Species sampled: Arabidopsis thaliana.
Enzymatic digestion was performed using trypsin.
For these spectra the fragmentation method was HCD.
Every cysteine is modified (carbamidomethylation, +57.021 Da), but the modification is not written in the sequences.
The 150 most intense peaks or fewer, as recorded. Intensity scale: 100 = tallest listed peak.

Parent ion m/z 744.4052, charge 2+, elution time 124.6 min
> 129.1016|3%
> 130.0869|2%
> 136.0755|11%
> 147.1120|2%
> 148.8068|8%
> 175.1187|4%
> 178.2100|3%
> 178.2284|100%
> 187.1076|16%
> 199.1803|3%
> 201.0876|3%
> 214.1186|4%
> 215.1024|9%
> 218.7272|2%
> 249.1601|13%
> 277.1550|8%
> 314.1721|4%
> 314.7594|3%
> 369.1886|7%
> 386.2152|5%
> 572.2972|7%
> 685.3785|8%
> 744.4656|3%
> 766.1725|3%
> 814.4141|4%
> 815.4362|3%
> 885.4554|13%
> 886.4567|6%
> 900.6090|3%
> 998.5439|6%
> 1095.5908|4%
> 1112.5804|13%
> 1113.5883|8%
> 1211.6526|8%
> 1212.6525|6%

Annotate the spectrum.
175.12 y1+ +R
386.22 y3+ +PN
572.30 y4+ +W
685.38 y5+ +L
814.41 y6+ +E
885.46 y7+ +A
998.54 y8+ +L
1112.58 y9+ +N
1211.65 y10+ +V
277.16 b2+ +LY
369.19 y3-NH3+
249.16 a2+
314.17 internal LAE
136.08 immonium Y
886.46 y7+ iso1
1113.59 y9+ iso1
1212.65 y10+ iso1

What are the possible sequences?
LYVNLAELWPNR
Certainty: 99%
Other contenders: nothing close

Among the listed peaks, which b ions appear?
b2.

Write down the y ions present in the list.
y1, y3, y4, y5, y6, y7, y8, y9 and y10.